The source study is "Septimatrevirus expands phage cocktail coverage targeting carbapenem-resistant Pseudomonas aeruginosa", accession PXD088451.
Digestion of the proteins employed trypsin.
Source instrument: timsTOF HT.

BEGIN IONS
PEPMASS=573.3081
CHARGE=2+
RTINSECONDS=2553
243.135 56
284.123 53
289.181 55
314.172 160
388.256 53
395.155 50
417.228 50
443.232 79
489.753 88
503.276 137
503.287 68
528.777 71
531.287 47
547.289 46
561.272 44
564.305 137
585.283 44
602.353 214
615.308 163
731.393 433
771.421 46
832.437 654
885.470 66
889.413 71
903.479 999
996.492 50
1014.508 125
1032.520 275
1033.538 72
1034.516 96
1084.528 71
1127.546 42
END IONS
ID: IEATEVDVAAK
Estimated confidence: 0.99
Mods: none; Formula: C49H84N12O19; Monoisotopic mass: 1144.5976 Da; Precursor error: +3.6 ppm; Share of listed intensity explained: 72%; Bonds covered: 7 of 10; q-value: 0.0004; Precursor neutral mass: 1144.602 Da; Order not fixed by the main ion series: V8-K11
Fragment annotation: 388.256: y4, 503.287: y5 +D, 602.353: y6 +V, 731.393: y7 +E, 832.437: y8 +T, 903.479: y9 +A, 1032.520: y10 +E, 243.135: b2 +IE, 314.172: b3 +A, 885.470: y9-H2O, 443.232: y9-H2O(2+), 1014.508: y10-H2O, 564.305: p-H2O(2+)